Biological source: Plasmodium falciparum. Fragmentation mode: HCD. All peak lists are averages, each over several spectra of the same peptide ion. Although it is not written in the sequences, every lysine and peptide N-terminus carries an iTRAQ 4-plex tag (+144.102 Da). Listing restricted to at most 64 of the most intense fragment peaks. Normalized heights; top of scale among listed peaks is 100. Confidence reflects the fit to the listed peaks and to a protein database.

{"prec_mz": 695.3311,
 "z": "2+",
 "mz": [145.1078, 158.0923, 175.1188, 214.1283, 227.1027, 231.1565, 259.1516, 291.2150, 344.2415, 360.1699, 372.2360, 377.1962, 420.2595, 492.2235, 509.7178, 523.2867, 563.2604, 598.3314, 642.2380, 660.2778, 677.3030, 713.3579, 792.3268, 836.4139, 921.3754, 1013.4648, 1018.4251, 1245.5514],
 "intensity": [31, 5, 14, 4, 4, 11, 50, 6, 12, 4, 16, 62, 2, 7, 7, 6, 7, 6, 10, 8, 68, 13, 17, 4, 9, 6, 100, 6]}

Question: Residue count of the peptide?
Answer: Residues: 11.

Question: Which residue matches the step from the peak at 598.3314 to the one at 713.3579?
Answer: Here the gap is 115.0265, a match for aspartate (D) with its residue mass of 115.0269.

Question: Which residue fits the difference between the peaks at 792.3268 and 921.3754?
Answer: The gap is 129.0486, which matches glutamate (E), residue mass 129.0426.

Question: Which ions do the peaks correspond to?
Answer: 175.1188 y(1)+ +R | 377.1962 y(3)+ +MA | 492.2235 y(4)+ +D | 563.2604 y(5)+ +A | 677.3030 y(6)+ +N | 792.3268 y(7)+ +D | 921.3754 y(8)+ +E | 1018.4251 y(9)+ +P | 509.7178 y(9)++ | 259.1516 b(1)+ +N | 372.2360 b(2)+ +I | 598.3314 b(4)+ +PE | 713.3579 b(5)+ +D | 1013.4648 b(8)+ +NAD | 158.0923 y(1)-NH3+ | 360.1699 y(3)-NH3+ | 660.2778 y(6)-NH3+ | 231.1565 a(1)+ | 344.2415 a(2)+ | 227.1027 int. PE | 642.2380 int. PEDNAD | 145.1078 intact tag

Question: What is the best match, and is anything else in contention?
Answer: {"NIPEDNADMAR": "99%"}

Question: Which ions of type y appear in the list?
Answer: y1, y3, y4, y5, y6, y7, y8 and y9.

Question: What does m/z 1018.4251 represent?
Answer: The identity of the m/z 1018.4251 peak is y(9)+: the last 9 residues (PEDNADMAR), charge 1+.

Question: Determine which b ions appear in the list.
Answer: b1, b2, b4, b5 and b8.